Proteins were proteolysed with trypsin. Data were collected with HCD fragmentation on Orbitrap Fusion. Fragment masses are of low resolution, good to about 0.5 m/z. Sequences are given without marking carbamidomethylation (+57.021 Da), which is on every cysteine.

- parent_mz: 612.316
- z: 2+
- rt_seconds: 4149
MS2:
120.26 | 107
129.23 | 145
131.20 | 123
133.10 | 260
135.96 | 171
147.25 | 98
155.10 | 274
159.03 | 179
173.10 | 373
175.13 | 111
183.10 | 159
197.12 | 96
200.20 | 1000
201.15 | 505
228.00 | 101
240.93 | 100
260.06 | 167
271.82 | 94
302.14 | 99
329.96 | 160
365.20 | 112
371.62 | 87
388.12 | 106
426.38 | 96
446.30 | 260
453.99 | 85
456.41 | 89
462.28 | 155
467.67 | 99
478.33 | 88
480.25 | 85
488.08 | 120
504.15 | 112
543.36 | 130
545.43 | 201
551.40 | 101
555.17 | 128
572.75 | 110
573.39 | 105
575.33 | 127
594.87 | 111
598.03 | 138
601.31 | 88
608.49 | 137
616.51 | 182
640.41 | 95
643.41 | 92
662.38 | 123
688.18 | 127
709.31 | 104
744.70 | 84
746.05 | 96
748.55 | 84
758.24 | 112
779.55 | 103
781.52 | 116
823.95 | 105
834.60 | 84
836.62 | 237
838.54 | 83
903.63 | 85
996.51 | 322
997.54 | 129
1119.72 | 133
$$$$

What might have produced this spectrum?
#1 NLCGYAVWLK - high

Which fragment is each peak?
[(129.23, "y1-H2O"), (135.96, "immonium Y"), (147.25, "y1"), (159.03, "immonium W"), (200.20, "a2"), (388.12, "b3"), (446.30, "y3"), (545.43, "y4"), (608.49, "b5"), (616.51, "y5"), (662.38, "b6-NH3"), (779.55, "y6"), (836.62, "y7"), (996.51, "y8"), (997.54, "y8 13C")]